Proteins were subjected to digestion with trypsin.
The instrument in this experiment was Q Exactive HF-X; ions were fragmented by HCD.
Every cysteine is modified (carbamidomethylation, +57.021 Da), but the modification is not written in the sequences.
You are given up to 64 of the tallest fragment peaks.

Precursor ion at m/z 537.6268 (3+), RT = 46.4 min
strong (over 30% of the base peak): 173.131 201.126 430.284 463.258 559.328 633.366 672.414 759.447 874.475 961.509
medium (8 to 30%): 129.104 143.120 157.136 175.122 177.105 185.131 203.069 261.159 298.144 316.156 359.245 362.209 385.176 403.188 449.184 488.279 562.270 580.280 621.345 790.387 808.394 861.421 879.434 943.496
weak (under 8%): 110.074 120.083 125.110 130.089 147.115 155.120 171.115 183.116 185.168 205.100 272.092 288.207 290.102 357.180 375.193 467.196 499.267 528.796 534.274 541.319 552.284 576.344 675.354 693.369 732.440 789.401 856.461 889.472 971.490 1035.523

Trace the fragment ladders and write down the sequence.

Precursor record: m/z 537.6268 | charge 3+ | neutral mass 1609.859 Da.

We read the y series from the C-terminus, starting from water plus a proton (19.018):
y1 147.115: +128.097 = K
y2 261.159: +114.044 = N
y3 362.209: +101.050 = T
y4 463.258: +101.049 = T
y5 576.344: +113.086 = L/I
y6 633.366: +57.022 = G
y7 732.440: +99.074 = V
Remainder from the last y ion to MH+: 878.43 = a stretch of undetermined residues

b-ion series, N-terminus onward, starting at 1.007 (a proton):
b? 467.196: +466.189 = a stretch of undetermined residues
b? 580.280: +113.084 = L/I
b? 693.369: +113.089 = L/I
b? 808.394: +115.025 = D
b? 879.434: +71.040 = A
b? 1035.523: +156.089 = a gap consistent with R, or G + V

The steps fix <466.189>LLDAVGLTTNK, where a mass stands for residues that they leave open. L is written for L/I.

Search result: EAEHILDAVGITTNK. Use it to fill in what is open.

- EAEH: calculated 466.181, observed 466.189
The whole peptide comes to 1609.831 Da, against 1609.859 measured.

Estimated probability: 0.99
What each peak is: imm H at 110.074, y1-18 at 129.104, y1-17 at 130.089, y1 at 147.115, y2 at 261.159, y3 at 362.209, b4-18 at 449.184, y4 at 463.258, b4 at 467.196, a5 at 552.284, b5-18 at 562.270, y5 at 576.344, b5 at 580.280, y6 at 633.366, b6-18 at 675.354, b6 at 693.369, y7 at 732.440, b7-18 at 790.387, b7 at 808.394, b8-18 at 861.421, b8 at 879.434, b10 at 1035.523
Further peaks fit a co-eluting peptide: LSDSLEAALR/2 at m/z 537.80, with y1 at 175.122, b2 at 201.126, y2 at 288.207, b3 at 316.156, y3 at 359.245, b4 at 403.188, y4 at 430.284, y5 at 559.328, y6 at 672.414, y7 at 759.447, y8 at 874.475, y9 at 961.509